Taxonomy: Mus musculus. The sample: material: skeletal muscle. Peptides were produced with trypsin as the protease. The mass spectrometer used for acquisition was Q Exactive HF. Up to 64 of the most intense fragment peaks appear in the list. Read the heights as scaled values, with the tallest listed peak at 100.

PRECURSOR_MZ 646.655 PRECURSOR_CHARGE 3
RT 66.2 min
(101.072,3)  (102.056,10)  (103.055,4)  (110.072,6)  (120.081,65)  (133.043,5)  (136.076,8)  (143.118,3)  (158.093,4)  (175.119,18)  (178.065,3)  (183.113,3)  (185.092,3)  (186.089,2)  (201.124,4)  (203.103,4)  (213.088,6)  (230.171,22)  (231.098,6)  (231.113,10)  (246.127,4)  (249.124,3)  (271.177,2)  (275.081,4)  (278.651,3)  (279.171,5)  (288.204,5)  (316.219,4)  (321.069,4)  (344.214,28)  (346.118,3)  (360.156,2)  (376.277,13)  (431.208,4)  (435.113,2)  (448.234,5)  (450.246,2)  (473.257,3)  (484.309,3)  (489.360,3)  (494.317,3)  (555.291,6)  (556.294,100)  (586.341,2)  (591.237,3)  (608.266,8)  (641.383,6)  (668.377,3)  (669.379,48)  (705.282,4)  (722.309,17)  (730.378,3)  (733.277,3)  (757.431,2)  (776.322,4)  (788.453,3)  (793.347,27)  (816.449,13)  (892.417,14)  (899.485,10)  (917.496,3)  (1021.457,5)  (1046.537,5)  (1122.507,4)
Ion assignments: y1 +R (175.12), y2 +I (288.20), y3 +C(+57.02) (448.23), y4 +C(+57.02) (608.27), y5 +N (722.31), y6 +A (793.35), y7 +V (892.42), y8 +E (1021.46), y9 +T (1122.51), b1 +(+229.16)-N (344.21), b3 +PD (556.29), b4 +I (669.38), b5 +F (816.45), b6 +T (917.50), b7 +E (1046.54), y1-NH3 (158.09), y2-NH3 (271.18), y3-NH3 (431.21), y4-NH3 (591.24), y5-NH3 (705.28), y6-NH3 (776.32), b6-H2O (899.49), a1 (316.22), a4 (641.38), a5 (788.45), internal PD-CO (185.09), internal AN (186.09), internal TE-CO (203.10), internal PD (213.09), internal TE (231.10), internal FT-H2O (231.11), internal FT (249.12), internal NC(+57.02) (275.08), internal C(+57.02)C(+57.02) (321.07), internal ANC(+57.02) (346.12), internal NC(+57.02)C(+57.02) (435.11), imm E (102.06), imm F (120.08), imm C(cam) (133.04), whole tag (230.17)
Ranked matches:
1) (+229.16)-NPDIFTEVANC(+57.02)C(+57.02)IR: 0.99
Molecular formula: C79[13C]4H133N22[15N]O26S2 | Theoretical neutral mass: 1936.9338 Da | Intensity explained: 84% | Bonds covered: 12 of 13 | From protein: E3 ubiquitin-protein ligase HUWE1 (Huwe1, Q7TMY8) | Position in protein: 1881-1894 | Taxon: Mus musculus | Observed mass: 1936.943 Da | Residues whose order the peaks leave open: P2-D3